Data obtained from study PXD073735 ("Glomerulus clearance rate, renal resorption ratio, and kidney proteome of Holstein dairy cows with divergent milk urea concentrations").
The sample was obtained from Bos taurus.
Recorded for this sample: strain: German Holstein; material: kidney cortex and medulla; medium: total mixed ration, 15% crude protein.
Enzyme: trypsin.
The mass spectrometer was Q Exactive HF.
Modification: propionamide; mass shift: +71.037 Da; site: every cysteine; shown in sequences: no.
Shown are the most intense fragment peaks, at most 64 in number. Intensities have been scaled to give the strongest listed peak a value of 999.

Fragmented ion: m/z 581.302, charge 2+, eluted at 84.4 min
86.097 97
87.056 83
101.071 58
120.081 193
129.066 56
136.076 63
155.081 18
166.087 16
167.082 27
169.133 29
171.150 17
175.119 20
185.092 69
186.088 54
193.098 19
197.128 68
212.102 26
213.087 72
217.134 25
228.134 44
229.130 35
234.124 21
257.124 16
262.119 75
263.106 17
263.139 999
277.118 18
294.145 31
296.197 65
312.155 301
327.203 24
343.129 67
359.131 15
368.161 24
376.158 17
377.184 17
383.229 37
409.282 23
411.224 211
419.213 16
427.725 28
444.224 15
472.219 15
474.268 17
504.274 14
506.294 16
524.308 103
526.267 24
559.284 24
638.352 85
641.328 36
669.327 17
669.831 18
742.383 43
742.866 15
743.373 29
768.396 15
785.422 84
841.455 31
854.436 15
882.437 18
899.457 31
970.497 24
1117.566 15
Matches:
#1 DPVVLNFNPF: 0.99
Modified residues: none; Theoretical neutral mass: 1160.5866 Da; Share of listed intensity explained: 75%; Backbone bonds with an ion: 8 of 9; Source protein: Carnitine O-palmitoyltransferase 2, mitochondrial (CPT2, Q2KJB7); Position in protein: 125-134; Taxon: Bos taurus; Neutral mass: 1160.589 Da; Termini: one end was not made by the enzyme; Order taken from the database: D1-P2
Peak labels:
m/z 166.087: y1 +F
m/z 263.139: y2 +P
m/z 377.184: y3 +N
m/z 213.087: b2 +DP
m/z 312.155: b3 +V
m/z 411.224: b4 +V
m/z 524.308: b5 +L
m/z 638.352: b6 +N
m/z 785.422: b7 +F
m/z 899.457: b8 +N
m/z 294.145: b3-H2O
m/z 506.294: b5-H2O
m/z 768.396: b7-NH3
m/z 882.437: b8-NH3
m/z 185.092: a2
m/z 383.229: a4
m/z 169.133: int(PV-CO)
m/z 197.128: int(PV)
m/z 212.102: int(NP)
m/z 228.134: int(LN)
m/z 234.124: int(NF-CO)
m/z 262.119: int(NF)
m/z 296.197: int(PVV)
m/z 327.203: int(VLN)
m/z 409.282: int(PVVL)
m/z 474.268: int(VLNF)
m/z 86.097: imm(L/I)
m/z 87.056: imm(N)
m/z 120.081: imm(F)